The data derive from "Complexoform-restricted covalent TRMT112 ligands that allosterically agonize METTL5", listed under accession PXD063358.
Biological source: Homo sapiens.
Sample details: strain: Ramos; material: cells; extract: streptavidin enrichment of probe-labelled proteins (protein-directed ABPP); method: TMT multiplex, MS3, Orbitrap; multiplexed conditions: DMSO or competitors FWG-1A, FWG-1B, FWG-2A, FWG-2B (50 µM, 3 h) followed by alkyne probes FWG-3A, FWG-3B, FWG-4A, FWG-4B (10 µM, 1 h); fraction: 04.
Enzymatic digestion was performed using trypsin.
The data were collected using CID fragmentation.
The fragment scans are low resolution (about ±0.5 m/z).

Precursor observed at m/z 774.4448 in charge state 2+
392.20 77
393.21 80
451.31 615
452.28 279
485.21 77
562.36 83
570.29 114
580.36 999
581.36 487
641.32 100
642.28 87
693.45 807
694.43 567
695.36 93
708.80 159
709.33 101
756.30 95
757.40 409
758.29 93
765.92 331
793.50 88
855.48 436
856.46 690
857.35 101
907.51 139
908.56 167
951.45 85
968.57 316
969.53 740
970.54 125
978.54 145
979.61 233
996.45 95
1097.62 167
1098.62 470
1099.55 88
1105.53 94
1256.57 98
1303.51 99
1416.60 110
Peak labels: 451.31 (y1+), 580.36 (y2+), 693.45 (y3+), 907.51 (y5+), 978.54 (y6+), 570.29 (b5+), 641.32 (b6+), 756.30 (b7+), 855.48 (b8+), 968.57 (b9+), 1097.62 (b10+), 562.36 (y2-H2O+), 765.92 (precursor-H2O++), 581.36 (y2+ isotope)
Proposed sequence: DLLEVADVLEK(tmtpro)
Match confidence: 0.99
Elemental formula: C63[13C]7H119N13[15N]2O23
Theoretical neutral mass: 1546.8779 Da
Precursor mass error: -1.8 ppm
Cleavages seen: 6 of 10
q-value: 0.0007
Protein: GrpE protein homolog 1, mitochondrial (GRPEL1, Q9HAV7)
Taxon: Homo sapiens
Neutral mass: 1546.875 Da
Order taken from the database: D1-V5